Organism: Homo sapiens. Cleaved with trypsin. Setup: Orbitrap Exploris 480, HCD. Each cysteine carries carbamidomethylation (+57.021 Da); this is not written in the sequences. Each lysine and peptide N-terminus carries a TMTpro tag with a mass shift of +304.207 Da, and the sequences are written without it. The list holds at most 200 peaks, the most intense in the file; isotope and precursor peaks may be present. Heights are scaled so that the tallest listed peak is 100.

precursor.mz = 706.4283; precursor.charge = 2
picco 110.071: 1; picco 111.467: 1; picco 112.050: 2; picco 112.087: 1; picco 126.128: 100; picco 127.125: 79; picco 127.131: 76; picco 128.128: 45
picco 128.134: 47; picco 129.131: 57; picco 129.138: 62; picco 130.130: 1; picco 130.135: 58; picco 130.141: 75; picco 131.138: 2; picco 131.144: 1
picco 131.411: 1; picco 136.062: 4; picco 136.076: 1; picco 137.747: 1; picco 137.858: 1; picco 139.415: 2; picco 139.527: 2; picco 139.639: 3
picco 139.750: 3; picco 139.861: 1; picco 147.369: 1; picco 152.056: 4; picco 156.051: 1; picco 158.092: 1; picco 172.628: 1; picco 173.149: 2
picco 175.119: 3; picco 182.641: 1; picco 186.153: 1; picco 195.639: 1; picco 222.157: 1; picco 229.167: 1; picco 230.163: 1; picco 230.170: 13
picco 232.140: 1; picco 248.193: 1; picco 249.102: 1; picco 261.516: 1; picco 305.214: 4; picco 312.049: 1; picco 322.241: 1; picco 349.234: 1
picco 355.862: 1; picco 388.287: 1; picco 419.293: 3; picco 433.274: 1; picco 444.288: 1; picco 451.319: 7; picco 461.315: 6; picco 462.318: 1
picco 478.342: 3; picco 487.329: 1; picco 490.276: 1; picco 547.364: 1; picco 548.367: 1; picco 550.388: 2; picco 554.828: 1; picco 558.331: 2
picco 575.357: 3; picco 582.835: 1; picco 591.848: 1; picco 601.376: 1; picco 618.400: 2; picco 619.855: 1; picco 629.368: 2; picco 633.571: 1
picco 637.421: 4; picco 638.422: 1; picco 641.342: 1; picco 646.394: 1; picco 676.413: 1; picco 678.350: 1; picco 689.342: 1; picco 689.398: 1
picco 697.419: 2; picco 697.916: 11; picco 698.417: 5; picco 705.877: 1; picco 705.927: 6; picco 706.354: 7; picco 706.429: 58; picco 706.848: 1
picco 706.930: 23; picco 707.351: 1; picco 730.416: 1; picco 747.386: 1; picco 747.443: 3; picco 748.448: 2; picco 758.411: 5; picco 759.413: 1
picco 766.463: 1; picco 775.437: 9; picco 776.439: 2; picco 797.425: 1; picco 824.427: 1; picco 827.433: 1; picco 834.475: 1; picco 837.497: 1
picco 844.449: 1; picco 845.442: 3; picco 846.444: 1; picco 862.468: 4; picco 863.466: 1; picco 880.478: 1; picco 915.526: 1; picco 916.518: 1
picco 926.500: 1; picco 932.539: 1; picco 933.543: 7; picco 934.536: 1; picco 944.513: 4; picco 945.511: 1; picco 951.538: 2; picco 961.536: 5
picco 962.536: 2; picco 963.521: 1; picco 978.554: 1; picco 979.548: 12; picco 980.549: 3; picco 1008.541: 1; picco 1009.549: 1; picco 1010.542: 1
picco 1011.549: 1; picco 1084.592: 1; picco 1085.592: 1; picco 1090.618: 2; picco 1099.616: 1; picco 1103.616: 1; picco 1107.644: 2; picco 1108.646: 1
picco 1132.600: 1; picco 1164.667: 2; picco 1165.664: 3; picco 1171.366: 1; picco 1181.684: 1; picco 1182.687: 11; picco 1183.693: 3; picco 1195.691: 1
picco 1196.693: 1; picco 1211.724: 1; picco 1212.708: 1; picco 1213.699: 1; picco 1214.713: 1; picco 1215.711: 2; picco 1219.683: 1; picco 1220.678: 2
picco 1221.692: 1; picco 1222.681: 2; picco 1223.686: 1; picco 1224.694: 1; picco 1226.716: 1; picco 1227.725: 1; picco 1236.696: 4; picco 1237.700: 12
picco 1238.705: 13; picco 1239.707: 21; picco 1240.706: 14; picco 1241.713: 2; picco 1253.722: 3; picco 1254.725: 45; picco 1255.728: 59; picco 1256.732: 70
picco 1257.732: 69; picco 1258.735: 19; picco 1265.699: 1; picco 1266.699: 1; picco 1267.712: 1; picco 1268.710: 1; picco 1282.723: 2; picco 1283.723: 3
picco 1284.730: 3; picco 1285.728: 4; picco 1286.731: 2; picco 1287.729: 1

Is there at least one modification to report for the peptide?
No modifications to list.

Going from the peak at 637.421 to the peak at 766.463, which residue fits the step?
Taking the difference yields 129.042, in agreement with glutamate (E), residue mass 129.043.

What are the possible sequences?
RNAESVK
Probability correct: 99%

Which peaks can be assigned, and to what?
451.32 y1+ | 550.39 y2+ | 637.42 y3+ | 766.46 y4+ | 837.50 y5+ | 951.54 y6+ | 461.32 b1+ | 575.36 b2+ | 646.39 b3+ | 775.44 b4+ | 862.47 b5+ | 961.54 b6+ | 748.45 y4-H2O+ | 558.33 b2-NH3+ | 629.37 b3-NH3+ | 758.41 b4-NH3+ | 845.44 b5-NH3+ | 944.51 b6-NH3+ | 547.36 a2+ | 618.40 a3+ | 747.44 a4+ | 834.48 a5+ | 933.54 a6+ | 697.42 precursor-H2O++ | 697.92 precursor-NH3++ | 706.43 precursor++ | 112.09 immonium R-NH3 | 305.21 cleaved tag | 126.13 tag reporter | 127.13 tag reporter | 127.13 tag reporter | 128.13 tag reporter | 128.13 tag reporter | 129.13 tag reporter | 129.14 tag reporter | 130.13 tag reporter | 130.14 tag reporter | 130.14 tag reporter | 131.14 tag reporter | 131.14 tag reporter | 462.32 b1+ iso1 | 548.37 a2+ iso1 | 638.42 y3+ iso1 | 698.42 precursor-NH3++ iso1 | 706.93 precursor++ iso1 | 759.41 b4-NH3+ iso1 | 776.44 b4+ iso1 | 846.44 b5-NH3+ iso1 | 863.47 b5+ iso1 | 945.51 b6-NH3+ iso1 | 962.54 b6+ iso1

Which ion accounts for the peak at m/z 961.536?
Assignment for m/z 961.536: b6+, i.e. the first 6 residues (RNAESV), charge 1+.